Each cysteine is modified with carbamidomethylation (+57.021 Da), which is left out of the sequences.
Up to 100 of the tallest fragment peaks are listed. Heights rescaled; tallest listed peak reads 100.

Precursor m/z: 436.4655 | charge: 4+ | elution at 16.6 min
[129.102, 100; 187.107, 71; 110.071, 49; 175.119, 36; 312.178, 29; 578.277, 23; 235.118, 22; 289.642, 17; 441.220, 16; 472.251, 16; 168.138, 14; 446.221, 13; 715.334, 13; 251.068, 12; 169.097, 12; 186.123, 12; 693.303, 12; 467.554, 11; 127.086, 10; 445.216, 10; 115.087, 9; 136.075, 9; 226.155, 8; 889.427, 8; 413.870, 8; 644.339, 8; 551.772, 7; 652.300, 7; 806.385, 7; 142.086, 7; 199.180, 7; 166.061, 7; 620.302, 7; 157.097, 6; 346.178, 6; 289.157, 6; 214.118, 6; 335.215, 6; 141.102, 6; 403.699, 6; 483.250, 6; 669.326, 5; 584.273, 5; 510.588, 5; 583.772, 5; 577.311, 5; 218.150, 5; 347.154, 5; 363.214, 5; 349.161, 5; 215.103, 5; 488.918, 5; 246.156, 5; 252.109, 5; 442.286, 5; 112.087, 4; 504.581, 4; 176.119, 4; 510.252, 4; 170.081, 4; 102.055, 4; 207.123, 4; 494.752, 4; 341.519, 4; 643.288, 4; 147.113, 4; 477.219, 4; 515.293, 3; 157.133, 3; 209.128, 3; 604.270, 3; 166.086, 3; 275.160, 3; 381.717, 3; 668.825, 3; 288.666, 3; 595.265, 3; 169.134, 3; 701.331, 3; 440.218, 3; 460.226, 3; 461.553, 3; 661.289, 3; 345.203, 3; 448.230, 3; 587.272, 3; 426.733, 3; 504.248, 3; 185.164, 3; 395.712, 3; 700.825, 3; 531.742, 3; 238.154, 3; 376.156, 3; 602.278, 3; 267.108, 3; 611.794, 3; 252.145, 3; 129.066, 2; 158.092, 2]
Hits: {"DVKPHNVM[Oxidation]IDHEHR": 0.99}
Modifications: oxidation on M8 | Elemental formula: C73H115N25O23S | Theoretical neutral mass: 1741.8318 Da | Bond coverage: 12 of 13
Identified fragments: y1 175.12; y2 312.18; y3 441.22; y4 578.28; y4^2+ 289.64; y5 693.30; y5^2+ 347.15; y6 806.39; y6^2+ 403.70; y7^2+ 477.22; y9^2+ 583.77; y10^2+ 652.30; y11^2+ 700.83; y11^3+ 467.55; y12^3+ 510.25; b2 215.10; b5 577.31; b5^2+ 289.16; b6^2+ 346.18; b7^2+ 395.71; y1-NH3 158.09; y7-CH4SO 889.43; y7-CH4SO^2+ 445.22; y9-CH4SO^2+ 551.77; y10-CH4SO^2+ 620.30; y10-H2O^2+ 643.29; y11-CH4SO^2+ 668.83; b8-H2O^2+ 460.23; a2 187.11; PHN internal 349.16; KPH internal 363.21; M[Oxidation]ID internal 376.16; PHNV internal 448.23; PHNVM[Oxidation] internal 595.27; imm. E 102.06; imm. H 110.07; imm. R-NH3 112.09; y12^3+ iso1 510.59; y9^2+ iso1 584.27; y11^2+ iso1 701.33

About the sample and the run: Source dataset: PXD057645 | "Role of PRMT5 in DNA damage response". The biological source of the sample is Homo sapiens. Protein cleavage by trypsin. The spectra come from Orbitrap Exploris 240, and fragmentation was by HCD.